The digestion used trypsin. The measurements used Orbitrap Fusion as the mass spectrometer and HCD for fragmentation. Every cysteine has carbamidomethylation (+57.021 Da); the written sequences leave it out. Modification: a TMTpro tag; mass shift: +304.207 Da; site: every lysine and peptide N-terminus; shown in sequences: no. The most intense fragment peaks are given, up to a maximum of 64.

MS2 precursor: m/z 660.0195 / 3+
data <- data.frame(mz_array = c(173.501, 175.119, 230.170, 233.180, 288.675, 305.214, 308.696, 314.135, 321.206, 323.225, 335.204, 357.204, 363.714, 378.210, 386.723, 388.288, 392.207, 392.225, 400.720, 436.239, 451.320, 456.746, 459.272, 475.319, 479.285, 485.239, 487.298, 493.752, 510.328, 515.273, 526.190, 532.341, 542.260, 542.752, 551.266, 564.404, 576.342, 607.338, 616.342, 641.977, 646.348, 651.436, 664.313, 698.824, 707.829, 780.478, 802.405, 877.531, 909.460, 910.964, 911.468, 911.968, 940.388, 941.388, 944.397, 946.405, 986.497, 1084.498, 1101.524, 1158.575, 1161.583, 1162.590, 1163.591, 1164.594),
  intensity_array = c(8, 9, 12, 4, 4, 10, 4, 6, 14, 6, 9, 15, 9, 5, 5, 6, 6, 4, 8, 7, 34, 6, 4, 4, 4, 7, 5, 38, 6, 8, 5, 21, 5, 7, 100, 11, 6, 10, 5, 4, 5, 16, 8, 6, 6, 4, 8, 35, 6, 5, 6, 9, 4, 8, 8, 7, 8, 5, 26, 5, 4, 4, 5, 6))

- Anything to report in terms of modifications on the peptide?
  No, none.

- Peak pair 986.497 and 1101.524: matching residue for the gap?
  The residue matching the gap of 115.027 is aspartate (D), residue mass 115.027.

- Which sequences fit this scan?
  RDSHADDPESIK (0.99)

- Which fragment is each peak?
  b2^2 at 288.68 | intact tag at 305.21 | internal PES at 314.14 | b4-NH3^2 at 392.21 | b4^2 at 400.72 | b5^2 at 436.24 | y1 at 451.32 | b6-NH3^2 at 485.24 | b6^2 at 493.75 | b7-H2O^2 at 542.26 | b7-NH3^2 at 542.75 | b7^2 at 551.27 | y2 at 564.40 | b2 at 576.34 | b3-NH3 at 646.35 | y3 at 651.44 | b9^2 at 664.31 | b10-H2O^2 at 698.82 | b10^2 at 707.83 | y4 at 780.48 | y5 at 877.53 | b6 at 986.50 | b7-NH3 at 1084.50 | b7 at 1101.52

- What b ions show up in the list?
  b2, b4, b5, b6, b7, b9 and b10.

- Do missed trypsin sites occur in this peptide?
  The chain stayed uncut after R1, which makes 1.

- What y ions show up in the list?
  y1, y2, y3, y4 and y5.

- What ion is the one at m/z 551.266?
  m/z 551.266 corresponds to b7^2, i.e. the first 7 residues (RDSHADD), charge 2+.